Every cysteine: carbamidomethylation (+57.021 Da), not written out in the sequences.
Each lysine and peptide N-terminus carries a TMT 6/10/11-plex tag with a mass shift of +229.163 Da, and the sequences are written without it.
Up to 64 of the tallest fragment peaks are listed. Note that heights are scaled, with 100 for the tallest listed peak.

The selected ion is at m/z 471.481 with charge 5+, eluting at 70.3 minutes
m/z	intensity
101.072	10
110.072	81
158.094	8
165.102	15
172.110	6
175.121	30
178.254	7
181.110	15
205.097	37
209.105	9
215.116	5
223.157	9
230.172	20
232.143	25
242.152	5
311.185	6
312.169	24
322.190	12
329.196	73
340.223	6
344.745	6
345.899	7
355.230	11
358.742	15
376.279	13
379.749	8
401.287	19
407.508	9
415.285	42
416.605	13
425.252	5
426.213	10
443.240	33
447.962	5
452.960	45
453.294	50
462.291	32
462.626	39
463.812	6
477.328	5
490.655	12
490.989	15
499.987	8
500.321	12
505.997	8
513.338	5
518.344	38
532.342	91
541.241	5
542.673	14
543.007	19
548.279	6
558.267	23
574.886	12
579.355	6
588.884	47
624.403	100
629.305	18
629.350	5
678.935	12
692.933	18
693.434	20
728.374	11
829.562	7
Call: EKLPHIAHIQVADNPGR - 0.99
Matched intensity: 72% | Cleavages seen: 15 of 16 | Species: Desulfitobacterium hafniense | Observed mass: 2352.369 Da | Order not shown by the fragments: E1-K2
Peaks accounted for:
101.072	10	imm(Q)
110.072	81	imm(H)
158.094	8	y1-NH3
165.102	15	y3++
172.110	6	?
175.121	30	y1
178.254	7	?
181.110	15	AH-CO internal
205.097	37	?
209.105	9	AH internal
215.116	5	y2-NH3
223.157	9	?
230.172	20	intact tag
232.143	25	y2
242.152	5	IQ internal
311.185	6	y3-H2O
312.169	24	y3-NH3
322.190	12	HIA internal
329.196	73	y3
340.223	6	?
344.745	6	?
345.899	7	?
355.230	11	b5+++
358.742	15	b2++
376.279	13	?
379.749	8	?
401.287	19	?
407.508	9	?
415.285	42	b3++
416.605	13	b7+++
425.252	5	?
426.213	10	y4-NH3
443.240	33	y4
447.962	5	?
452.960	45	?
453.294	50	?
462.291	32	b8+++
462.626	39	b8+++ isotope
463.812	6	b4++
477.328	5	?
490.655	12	?
490.989	15	?
499.987	8	b9+++
500.321	12	b9+++ isotope
505.997	8	?
513.338	5	?
518.344	38	?
532.342	91	b5++
541.241	5	y5-NH3
542.673	14	b10+++
543.007	19	b10+++ isotope
548.279	6	?
558.267	23	y5
574.886	12	?
579.355	6	?
588.884	47	b6++
624.403	100	b7++
629.305	18	y6
629.350	5	?
678.935	12	?
692.933	18	b8++
693.434	20	b8++ isotope
728.374	11	y7
829.562	7	b3

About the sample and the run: The sample originates from Desulfitobacterium hafniense DCB-2. Conditions of this sample: strain: DCB-2; material: cells; extract: OFF-Gel peptide fraction; fraction: 09. Peptides were generated by digestion with trypsin. Data were collected with HCD fragmentation on Orbitrap Fusion Lumos.